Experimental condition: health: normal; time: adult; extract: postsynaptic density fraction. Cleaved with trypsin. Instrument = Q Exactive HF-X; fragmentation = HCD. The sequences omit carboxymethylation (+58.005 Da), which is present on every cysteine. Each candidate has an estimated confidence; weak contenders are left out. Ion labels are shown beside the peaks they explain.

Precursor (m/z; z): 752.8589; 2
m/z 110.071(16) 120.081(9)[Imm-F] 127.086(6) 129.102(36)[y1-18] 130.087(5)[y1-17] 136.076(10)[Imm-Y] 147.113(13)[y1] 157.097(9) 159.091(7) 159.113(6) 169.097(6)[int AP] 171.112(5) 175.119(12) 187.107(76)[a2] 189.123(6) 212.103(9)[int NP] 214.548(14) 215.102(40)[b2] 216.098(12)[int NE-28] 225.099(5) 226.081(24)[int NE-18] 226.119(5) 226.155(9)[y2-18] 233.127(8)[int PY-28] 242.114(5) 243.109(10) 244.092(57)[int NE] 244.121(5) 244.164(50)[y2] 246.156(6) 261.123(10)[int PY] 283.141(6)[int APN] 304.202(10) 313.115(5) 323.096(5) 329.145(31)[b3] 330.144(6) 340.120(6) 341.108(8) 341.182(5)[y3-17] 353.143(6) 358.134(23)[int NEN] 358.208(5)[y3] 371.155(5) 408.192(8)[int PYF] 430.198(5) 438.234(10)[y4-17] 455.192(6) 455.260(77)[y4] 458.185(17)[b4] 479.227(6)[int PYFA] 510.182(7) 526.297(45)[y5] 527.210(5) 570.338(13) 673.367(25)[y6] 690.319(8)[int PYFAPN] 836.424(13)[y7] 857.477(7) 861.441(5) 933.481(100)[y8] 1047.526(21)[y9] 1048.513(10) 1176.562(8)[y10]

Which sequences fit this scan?
DVNENPYFAPNPK
Confidence: 99%
Alternatives: none in contention

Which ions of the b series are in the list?
b2, b3 and b4.

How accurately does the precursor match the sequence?
Theoretical m/z = 752.8570, thus error = +2.5 ppm.